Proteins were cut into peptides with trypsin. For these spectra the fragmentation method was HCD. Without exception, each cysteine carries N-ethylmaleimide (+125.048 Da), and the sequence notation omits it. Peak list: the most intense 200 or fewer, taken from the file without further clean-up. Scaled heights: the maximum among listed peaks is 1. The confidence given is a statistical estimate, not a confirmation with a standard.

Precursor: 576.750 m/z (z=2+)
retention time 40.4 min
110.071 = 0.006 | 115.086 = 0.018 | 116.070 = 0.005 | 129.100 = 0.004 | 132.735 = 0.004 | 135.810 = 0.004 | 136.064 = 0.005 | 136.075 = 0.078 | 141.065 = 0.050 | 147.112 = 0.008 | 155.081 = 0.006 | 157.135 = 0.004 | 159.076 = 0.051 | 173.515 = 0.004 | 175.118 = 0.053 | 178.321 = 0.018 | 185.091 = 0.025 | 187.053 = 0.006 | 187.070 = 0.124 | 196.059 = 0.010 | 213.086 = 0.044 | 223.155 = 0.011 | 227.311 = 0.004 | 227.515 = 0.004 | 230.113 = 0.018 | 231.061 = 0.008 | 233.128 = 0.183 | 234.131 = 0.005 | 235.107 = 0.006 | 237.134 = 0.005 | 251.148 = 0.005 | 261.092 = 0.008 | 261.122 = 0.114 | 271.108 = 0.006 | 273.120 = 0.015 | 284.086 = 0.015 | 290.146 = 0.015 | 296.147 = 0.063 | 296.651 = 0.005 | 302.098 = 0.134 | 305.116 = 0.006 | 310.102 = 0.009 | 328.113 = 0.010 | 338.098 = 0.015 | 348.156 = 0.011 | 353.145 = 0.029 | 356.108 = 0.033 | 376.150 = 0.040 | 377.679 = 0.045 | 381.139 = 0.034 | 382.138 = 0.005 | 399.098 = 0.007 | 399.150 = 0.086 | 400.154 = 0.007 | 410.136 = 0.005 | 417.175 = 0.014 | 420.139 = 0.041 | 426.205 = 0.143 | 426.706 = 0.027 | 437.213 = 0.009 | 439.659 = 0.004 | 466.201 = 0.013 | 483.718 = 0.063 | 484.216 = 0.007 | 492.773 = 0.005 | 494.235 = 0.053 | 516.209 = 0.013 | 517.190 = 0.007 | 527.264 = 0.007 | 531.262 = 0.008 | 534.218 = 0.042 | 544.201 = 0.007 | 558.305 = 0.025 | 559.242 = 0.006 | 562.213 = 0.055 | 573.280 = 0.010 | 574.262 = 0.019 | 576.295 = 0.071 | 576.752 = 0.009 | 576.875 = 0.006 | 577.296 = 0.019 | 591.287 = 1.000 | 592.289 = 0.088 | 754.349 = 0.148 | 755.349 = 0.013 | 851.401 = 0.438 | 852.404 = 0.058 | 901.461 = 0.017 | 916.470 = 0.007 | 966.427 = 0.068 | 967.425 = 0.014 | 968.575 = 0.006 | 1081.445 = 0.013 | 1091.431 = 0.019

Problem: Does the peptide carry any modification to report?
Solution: Nope.

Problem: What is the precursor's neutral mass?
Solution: The expression (m/z − 1.00728) × 2 evaluates to 1151.485 Da.

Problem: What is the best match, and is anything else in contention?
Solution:
- ADDPYPGFDR 0.99

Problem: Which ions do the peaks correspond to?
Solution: 136.075 Imm-Y, 155.081 internal PG, 159.076 a2, 175.118 y1, 185.091 internal DP-CO, 187.070 b2, 213.086 internal DP, 231.061 internal DD, 233.128 internal PY-CO, 234.131 internal PY-CO+i, 261.122 internal PY, 273.120 y2-NH3, 284.086 b3-H2O, 290.146 y2, 296.147 y5(2+), 296.651 y5(2+)+i, 302.098 b3, 328.113 internal DDP, 376.150 internal DPY, 377.679 y6(2+), 381.139 b4-H2O, 399.150 b4, 400.154 b4+i, 417.175 internal PGFD, 426.205 y7(2+), 426.706 y7(2+)+i, 437.213 y3, 483.718 y8(2+), 484.216 y8(2+)+i, 494.235 y4, 534.218 a5, 544.201 b5-H2O, 562.213 b5, 573.280 y5-H2O, 574.262 y5-NH3, 576.752 p(2+), 591.287 y5, 592.289 y5+i, 754.349 y6, 755.349 y6+i, 851.401 y7, 852.404 y7+i, 966.427 y8, 967.425 y8+i, 1081.445 y9

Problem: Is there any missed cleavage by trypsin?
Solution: Count: 0.

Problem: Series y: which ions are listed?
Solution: y1, y2, y3, y4, y5, y6, y7, y8 and y9.

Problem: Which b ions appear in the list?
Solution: b2, b3, b4 and b5.